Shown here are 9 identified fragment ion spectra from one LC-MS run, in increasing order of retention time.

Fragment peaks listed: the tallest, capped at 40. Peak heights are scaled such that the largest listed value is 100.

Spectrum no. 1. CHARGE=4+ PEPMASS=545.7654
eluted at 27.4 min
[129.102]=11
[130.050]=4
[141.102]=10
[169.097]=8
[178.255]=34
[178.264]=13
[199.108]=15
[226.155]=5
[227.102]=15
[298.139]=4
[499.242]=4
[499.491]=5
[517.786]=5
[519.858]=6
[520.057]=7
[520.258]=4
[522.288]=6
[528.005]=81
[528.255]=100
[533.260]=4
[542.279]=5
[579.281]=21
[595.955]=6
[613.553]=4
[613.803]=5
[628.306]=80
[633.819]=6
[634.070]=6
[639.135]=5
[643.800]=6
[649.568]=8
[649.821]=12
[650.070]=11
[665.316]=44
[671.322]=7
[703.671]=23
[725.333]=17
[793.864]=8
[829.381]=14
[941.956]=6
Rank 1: APEPKAHYEPADRAREVED - 0.99
Chemical formula: C93H142N28O33
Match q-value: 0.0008
Protein's organism: Homo sapiens
Assignments:
579.28: y10^2
643.80: y11^2
725.33: y12^2
793.86: y13^2
829.38: y14^2
595.96: y15^3
941.96: y16^2
628.31: y16^3
671.32: y17^3
703.67: y18^3
528.01: y18^4
169.10: b2
298.14: b3
141.10: a2
528.26: y18^4 isotope

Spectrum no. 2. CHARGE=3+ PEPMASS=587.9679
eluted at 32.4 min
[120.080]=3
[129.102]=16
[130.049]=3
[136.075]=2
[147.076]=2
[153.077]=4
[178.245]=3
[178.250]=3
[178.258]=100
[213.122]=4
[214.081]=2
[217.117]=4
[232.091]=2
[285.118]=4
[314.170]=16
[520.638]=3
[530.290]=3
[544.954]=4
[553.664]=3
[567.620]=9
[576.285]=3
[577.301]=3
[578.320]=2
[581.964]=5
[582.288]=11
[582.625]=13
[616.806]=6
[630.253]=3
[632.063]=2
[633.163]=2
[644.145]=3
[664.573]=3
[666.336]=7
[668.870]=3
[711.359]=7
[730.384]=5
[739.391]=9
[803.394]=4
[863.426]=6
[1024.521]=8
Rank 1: SGSAKVAFSAIRSTNHE - 0.90
Chemical formula: C74H120N24O26
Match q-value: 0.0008
Protein's organism: Homo sapiens
Assignments:
285.12: y2
616.81: y11^2
666.34: y12^2
730.38: y13^2
232.09: b3
530.29: b6
739.39: b15^2
130.05: y1-H2O
214.08: b3-H2O
581.96: p-H2O^3
582.29: p-NH3^3
120.08: imm(F)
582.63: p-NH3^3 isotope

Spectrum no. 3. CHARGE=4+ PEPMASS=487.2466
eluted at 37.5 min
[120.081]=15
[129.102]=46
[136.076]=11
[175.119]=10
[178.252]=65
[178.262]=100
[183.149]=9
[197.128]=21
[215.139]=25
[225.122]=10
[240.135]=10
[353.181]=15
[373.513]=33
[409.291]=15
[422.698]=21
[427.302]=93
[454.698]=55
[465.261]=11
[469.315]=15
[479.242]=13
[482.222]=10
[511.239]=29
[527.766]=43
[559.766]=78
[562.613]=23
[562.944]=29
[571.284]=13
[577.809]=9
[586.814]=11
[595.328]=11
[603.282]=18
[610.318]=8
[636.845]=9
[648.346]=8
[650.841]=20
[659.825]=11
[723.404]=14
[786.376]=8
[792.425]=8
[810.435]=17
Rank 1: ELQEKLSPLGEEM(ox)RDR - 0.90
Chemical formula: C80H136N24O30S
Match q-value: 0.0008
Protein's organism: Homo sapiens
Assignments:
175.12: y1
454.70: y7^2
511.24: y8^2
559.77: y9^2
373.51: y9^3
603.28: y10^2
659.83: y11^2
422.70: y7-CH4SO^2
479.24: y8-CH4SO^2
527.77: y9-CH4SO^2
571.28: y10-CH4SO^2
225.12: b2-H2O
353.18: b3-H2O
482.22: b4-H2O
610.32: b5-H2O
723.40: b6-H2O
810.44: b7-H2O
215.14: a2

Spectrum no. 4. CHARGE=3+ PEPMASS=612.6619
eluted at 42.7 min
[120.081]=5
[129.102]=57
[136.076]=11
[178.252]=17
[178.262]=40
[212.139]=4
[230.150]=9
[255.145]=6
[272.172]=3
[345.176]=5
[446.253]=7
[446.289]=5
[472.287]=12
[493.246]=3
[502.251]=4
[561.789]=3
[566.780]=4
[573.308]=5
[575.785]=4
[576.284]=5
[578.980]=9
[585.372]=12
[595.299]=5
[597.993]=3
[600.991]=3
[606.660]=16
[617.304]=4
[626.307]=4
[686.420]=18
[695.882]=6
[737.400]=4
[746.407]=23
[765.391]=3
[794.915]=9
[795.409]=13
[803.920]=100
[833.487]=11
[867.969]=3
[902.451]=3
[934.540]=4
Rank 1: TKDTYRHTFTLSLPR - 0.99
Chemical formula: C82H130N24O24
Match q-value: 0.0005
Protein's organism: Homo sapiens
Assignments:
272.17: y2
472.29: y4
585.37: y5
686.42: y6
833.49: y7
934.54: y8
695.88: y11^2
746.41: y12^2
803.92: y13^2
867.97: y14^2
578.98: y14^3
230.15: b2
345.18: b3
765.39: b6
902.45: b7
502.25: b8^2
575.79: b9^2
626.31: b10^2
255.15: y2-NH3
737.40: y12-H2O^2
794.92: y13-H2O^2
795.41: y13-NH3^2
212.14: b2-H2O
493.25: b8-H2O^2
566.78: b9-H2O^2
617.30: b10-H2O^2
606.66: p-H2O^3
120.08: imm(F)
136.08: imm(Y)

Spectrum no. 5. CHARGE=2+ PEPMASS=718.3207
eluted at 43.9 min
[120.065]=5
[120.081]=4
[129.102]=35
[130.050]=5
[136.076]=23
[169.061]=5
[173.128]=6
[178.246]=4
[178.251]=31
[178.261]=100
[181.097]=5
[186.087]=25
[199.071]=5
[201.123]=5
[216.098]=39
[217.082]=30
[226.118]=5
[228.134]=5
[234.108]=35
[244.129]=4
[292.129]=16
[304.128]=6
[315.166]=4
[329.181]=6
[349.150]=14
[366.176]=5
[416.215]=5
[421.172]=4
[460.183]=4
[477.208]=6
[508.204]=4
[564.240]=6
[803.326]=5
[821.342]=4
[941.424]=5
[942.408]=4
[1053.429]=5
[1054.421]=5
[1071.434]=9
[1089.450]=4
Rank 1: ANYQSSTSYSINT - 0.99
Chemical formula: C60H90N16O25
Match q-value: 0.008
Protein's organism: Homo sapiens
Assignments:
120.07: y1
234.11: y2
186.09: b2
349.15: b3
477.21: b4
564.24: b5
1089.45: b10
216.10: y2-H2O
217.08: y2-NH3
329.18: y3-H2O
416.22: y4-H2O
941.42: y9-H2O
942.41: y9-NH3
169.06: b2-NH3
460.18: b4-NH3
821.34: b8-H2O
1071.43: b10-H2O
173.13: internal SI-CO
201.12: internal SI
228.13: internal IN
292.13: internal YQ
315.17: internal SIN
136.08: imm(Y)

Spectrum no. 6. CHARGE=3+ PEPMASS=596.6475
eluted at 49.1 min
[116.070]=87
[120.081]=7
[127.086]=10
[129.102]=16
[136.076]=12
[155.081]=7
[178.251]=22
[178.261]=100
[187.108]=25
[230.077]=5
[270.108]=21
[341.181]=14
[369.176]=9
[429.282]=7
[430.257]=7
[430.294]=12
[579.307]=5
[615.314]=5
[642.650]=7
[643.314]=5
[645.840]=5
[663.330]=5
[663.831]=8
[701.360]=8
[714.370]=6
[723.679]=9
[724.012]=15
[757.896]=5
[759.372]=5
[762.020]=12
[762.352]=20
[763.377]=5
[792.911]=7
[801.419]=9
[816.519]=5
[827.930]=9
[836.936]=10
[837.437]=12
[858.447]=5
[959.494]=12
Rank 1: GPDVAYRVTKDAQLSAP - 0.99
Chemical formula: C78H126N22O26
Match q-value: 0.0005
Protein's organism: Homo sapiens
Assignments:
116.07: y1
187.11: y2
155.08: b2
270.11: b3
369.18: b4
759.37: b7
858.45: b8
959.49: b9
757.90: b14^2
801.42: b15^2
836.94: b16^2
792.91: b15-NH3^2
827.93: b16-H2O^2
127.09: a2
341.18: a4
136.08: imm(Y)
837.44: b16^2 isotope

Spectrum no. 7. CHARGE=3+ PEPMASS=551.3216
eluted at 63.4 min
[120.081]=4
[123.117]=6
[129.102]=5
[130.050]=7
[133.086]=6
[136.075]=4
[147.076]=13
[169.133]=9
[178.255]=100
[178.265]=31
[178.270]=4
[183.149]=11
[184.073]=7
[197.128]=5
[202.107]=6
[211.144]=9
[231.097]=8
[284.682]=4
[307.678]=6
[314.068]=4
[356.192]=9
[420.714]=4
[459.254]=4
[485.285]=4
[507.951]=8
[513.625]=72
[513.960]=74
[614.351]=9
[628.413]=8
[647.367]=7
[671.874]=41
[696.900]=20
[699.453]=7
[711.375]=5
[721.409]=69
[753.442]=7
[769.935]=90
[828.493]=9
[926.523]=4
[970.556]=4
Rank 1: LPVGRSVDEALRLVQ - 0.98
Chemical formula: C72H126N22O22
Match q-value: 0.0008
Protein's organism: Homo sapiens
Assignments:
147.08: y1
628.41: y5
699.45: y6
828.49: y7
671.87: y12^2
721.41: y13^2
769.94: y14^2
513.63: y14^3
211.14: b2
647.37: b12^2
753.44: b14^2
130.05: y1-NH3
183.15: a2
513.96: y14^3 isotope

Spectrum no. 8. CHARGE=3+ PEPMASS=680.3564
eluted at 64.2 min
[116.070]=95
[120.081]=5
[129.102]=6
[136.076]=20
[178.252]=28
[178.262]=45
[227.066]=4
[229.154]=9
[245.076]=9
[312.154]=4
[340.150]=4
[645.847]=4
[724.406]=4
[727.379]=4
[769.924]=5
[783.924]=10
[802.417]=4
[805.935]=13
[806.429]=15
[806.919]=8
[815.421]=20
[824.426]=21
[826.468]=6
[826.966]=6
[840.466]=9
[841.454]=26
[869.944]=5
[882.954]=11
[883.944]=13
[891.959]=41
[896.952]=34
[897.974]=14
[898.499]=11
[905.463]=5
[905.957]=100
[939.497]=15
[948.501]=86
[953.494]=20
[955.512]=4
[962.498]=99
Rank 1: EDIAYQLSRSRNITYLP - 0.99
Chemical formula: C90H143N25O29
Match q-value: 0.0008
Protein's organism: Homo sapiens
Assignments:
116.07: y1
229.15: y2
724.41: y12^2
805.94: y13^2
841.45: y14^2
955.51: y16^2
245.08: b2
824.43: b14^2
905.96: b15^2
962.50: b16^2
227.07: b2-H2O
340.15: b3-H2O
815.42: b14-H2O^2
896.95: b15-H2O^2
953.49: b16-H2O^2
136.08: imm(Y)
806.43: y13^2 isotope

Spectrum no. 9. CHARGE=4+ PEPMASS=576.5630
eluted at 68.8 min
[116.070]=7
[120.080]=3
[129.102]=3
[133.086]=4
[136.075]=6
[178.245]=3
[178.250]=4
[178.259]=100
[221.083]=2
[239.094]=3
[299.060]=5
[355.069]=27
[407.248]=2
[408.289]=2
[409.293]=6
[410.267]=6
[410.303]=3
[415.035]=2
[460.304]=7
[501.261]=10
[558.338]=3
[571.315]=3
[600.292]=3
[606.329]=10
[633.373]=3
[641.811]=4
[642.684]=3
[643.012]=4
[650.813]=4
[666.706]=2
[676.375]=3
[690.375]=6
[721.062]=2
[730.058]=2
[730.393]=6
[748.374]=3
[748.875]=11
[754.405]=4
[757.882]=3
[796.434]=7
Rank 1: TPDIRRFDPIPAQYVRVYP - 0.90
Chemical formula: C107H163N29O28
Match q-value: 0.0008
Protein's organism: Homo sapiens
Assignments:
116.07: y1
633.37: y5
796.43: y6
501.26: b8^2
606.33: b10^2
690.38: b12^2
754.41: b13^2
642.68: b16^3
730.06: b18^3
120.08: imm(F)
136.08: imm(Y)
643.01: b16^3 isotope

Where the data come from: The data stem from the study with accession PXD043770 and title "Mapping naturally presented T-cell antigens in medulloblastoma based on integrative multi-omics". The origin of the sample is Homo sapiens. Recorded for this sample: material: brain tumor tissue; clinical group: medulloblastoma; extract: HLA class II immunoprecipitation (Tü39 and L243). Measurement was carried out with no protease digestion. Instrument and fragmentation method: Orbitrap Fusion Lumos, HCD.